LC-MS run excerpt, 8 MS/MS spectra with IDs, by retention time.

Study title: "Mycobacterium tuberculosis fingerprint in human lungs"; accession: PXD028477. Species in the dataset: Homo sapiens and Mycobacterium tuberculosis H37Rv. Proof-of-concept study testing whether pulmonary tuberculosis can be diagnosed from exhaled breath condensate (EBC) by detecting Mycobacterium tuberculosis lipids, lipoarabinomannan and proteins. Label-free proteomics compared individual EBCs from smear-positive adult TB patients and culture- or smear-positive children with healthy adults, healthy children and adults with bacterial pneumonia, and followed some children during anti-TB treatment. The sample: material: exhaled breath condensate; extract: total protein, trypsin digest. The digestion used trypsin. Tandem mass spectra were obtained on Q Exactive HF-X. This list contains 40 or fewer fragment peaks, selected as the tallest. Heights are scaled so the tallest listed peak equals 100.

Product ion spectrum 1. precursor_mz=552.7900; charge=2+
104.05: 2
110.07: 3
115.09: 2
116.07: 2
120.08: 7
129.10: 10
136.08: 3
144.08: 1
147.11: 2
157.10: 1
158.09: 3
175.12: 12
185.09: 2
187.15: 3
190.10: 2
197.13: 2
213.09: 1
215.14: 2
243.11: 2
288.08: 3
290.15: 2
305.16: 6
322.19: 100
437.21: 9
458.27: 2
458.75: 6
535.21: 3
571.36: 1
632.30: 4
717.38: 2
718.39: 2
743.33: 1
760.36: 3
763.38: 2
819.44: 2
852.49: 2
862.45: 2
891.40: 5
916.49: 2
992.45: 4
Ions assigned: [(175.12, "y1 +R"), (458.27, "y4 +SVP"), (571.36, "y5 +L"), (718.39, "y6 +M[Oxidation]"), (819.44, "y7 +T"), (916.49, "y8 +P"), (458.75, "y8^2"), (158.09, "y1-NH3"), (852.49, "y8-CH4SO"), (104.05, "imm(M)")]
Top candidate: STPTM[Oxidation]LSVPR [fairly confident, 90%]
Chemical formula: C46H81N13O16S
Neutral mass: 1103.565 Da
Order not fixed by the main ion series: S1-T2, S7-P9

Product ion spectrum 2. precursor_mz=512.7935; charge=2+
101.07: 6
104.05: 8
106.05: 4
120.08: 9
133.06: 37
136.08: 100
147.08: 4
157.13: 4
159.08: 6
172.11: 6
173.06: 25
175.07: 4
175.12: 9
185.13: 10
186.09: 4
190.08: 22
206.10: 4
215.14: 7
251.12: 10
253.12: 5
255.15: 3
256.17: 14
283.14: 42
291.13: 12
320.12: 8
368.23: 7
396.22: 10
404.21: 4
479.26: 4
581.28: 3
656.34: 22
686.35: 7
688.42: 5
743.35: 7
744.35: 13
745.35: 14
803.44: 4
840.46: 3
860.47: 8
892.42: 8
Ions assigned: [(175.12, "y1 +R"), (656.34, "y6"), (840.46, "y8 +AL"), (185.13, "b2 +IA"), (256.17, "b3 +A"), (157.13, "a2")]
Top candidate: IAALPAPTDR [fairly confident, 90%]
Chemical formula: C45H77N13O14
Neutral mass: 1023.572 Da
Order not fixed by the main ion series: I1-A2, P5-D9

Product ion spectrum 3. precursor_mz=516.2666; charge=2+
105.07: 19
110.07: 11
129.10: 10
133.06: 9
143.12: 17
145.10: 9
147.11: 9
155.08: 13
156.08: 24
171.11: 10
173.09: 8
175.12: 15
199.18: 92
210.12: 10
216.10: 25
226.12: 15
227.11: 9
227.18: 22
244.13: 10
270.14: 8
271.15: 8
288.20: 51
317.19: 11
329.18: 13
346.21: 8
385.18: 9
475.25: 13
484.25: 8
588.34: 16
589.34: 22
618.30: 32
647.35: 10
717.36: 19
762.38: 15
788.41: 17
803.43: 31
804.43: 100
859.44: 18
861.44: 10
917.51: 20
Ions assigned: [(175.12, "y1 +R"), (317.19, "y3 +AA"), (618.30, "y5 +WD"), (717.36, "y6 +V"), (788.41, "y7 +A"), (859.44, "y8 +A"), (173.09, "b2 +AT"), (244.13, "b3 +A"), (155.08, "b2-H2O"), (226.12, "b3-H2O"), (145.10, "a2")]
Top candidate: ATAAVWDAAR [confident, 99%]
Chemical formula: C45H70N14O14
Neutral mass: 1030.519 Da
Order not fixed by the main ion series: A1-T2, W6-D7
Looks chimeric with: LLSQLEQAK/2 at m/z 515.30, with y1 147.11, b2 227.18, y3 346.21, y4 475.25, y5 588.34, y7 803.43

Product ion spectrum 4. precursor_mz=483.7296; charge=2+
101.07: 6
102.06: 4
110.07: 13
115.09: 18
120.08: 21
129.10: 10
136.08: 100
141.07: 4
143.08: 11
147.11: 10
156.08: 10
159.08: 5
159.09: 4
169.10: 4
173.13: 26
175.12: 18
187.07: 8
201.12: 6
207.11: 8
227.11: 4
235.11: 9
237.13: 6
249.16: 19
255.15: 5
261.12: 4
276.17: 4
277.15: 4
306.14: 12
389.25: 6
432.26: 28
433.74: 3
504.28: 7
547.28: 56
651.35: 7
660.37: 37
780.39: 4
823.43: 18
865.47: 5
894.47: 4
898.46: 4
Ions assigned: [(175.12, "y1 +R"), (276.17, "y2 +T"), (389.25, "y3 +I"), (504.28, "y4 +D"), (651.35, "y5 +F"), (780.39, "y6 +E"), (187.07, "b2 +AD"), (159.08, "a2"), (102.06, "imm(E)"), (120.08, "imm(F)")]
Top candidate: ADEFDITR [confident, 99%]
Chemical formula: C41H63N11O16
Neutral mass: 965.445 Da
Order not fixed by the main ion series: A1-D2

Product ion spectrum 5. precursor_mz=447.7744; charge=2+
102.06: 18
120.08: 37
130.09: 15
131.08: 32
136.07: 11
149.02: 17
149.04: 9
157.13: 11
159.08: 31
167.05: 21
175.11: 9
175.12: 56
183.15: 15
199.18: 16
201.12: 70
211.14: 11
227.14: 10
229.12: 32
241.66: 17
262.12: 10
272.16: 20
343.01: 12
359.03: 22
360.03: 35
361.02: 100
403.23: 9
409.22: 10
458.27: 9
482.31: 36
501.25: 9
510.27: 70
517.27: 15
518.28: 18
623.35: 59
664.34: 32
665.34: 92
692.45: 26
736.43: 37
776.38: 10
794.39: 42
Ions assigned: [(175.12, "y1 +R"), (482.31, "y4 +PPI"), (241.66, "y4^2"), (692.45, "y6 +PL"), (175.11, "a2"), (272.16, "a3")]
Top candidate: TTPLPPIR [fairly confident, 90%]
Chemical formula: C41H71N11O11
Neutral mass: 893.534 Da
Order not fixed by the main ion series: P3-L4, P5-I7

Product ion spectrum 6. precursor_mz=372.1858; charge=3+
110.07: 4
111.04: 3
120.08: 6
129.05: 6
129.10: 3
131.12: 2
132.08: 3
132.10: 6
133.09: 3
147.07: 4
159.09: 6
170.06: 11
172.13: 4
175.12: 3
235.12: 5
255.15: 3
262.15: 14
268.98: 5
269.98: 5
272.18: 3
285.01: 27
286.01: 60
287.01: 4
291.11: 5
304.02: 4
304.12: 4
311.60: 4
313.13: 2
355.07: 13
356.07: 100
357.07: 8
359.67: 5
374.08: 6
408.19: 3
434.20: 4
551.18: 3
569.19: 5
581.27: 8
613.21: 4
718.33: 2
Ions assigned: [(175.12, "y1 +R"), (262.15, "y2 +S"), (434.20, "y4 +GD"), (581.27, "y5 +F"), (718.33, "y6 +H"), (359.67, "y6^2"), (408.19, "y7^2 +P"), (272.18, "a2"), (110.07, "imm(H)"), (120.08, "imm(F)"), (159.09, "imm(W)")]
Top candidate: WLPHFGDSR [confident, 99%]
Chemical formula: C52H71N15O13
Neutral mass: 1113.536 Da
Order not fixed by the main ion series: W1-L2, G6-D7

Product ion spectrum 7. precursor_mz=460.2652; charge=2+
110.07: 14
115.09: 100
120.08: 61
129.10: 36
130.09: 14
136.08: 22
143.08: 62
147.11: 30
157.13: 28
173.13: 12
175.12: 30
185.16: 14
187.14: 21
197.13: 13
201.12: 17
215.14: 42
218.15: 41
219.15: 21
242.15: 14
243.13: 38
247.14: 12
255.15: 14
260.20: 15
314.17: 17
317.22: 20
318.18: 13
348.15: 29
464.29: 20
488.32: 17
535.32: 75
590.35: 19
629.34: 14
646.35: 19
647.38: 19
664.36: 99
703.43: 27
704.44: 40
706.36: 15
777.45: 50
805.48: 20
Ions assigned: [(147.11, "y1 +K"), (218.15, "y2 +A"), (317.22, "y3 +V"), (464.29, "y4 +F"), (535.32, "y5 +A"), (664.36, "y6 +E"), (777.45, "y7 +L"), (143.08, "b2 +AA"), (129.10, "y1-H2O"), (130.09, "y1-NH3"), (201.12, "y2-NH3"), (646.35, "y6-H2O"), (115.09, "a2"), (215.14, "internal-LE-CO"), (219.15, "internal-FV-CO"), (243.13, "internal-LE"), (247.14, "internal-FV"), (314.17, "internal-ALE"), (318.18, "internal-AFV"), (348.15, "internal-EAF"), (120.08, "imm(F)")]
Top candidate: AALEAFVAK [confident, 99%]
Chemical formula: C43H70N10O12
Neutral mass: 918.516 Da
Order not fixed by the main ion series: none

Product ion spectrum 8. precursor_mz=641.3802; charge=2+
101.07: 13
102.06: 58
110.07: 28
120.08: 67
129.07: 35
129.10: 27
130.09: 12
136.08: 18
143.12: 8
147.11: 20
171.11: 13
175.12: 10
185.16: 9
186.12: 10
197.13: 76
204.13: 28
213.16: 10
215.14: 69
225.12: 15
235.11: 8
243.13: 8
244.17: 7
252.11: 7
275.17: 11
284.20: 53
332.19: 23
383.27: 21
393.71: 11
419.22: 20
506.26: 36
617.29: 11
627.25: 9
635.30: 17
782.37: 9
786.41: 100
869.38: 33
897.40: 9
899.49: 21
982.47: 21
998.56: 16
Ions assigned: [(175.12, "y1 +R"), (786.41, "y8"), (393.71, "y8^2"), (899.49, "y9 +L"), (998.56, "y10 +V"), (171.11, "b2 +AV"), (284.20, "b3 +I"), (383.27, "b4 +V"), (143.12, "a2")]
Top candidate: AVIVLPAGADTVR [fairly confident, 90%]
Chemical formula: C57H100N16O17
Neutral mass: 1280.746 Da
Order not fixed by the main ion series: A1-V2, P6-V12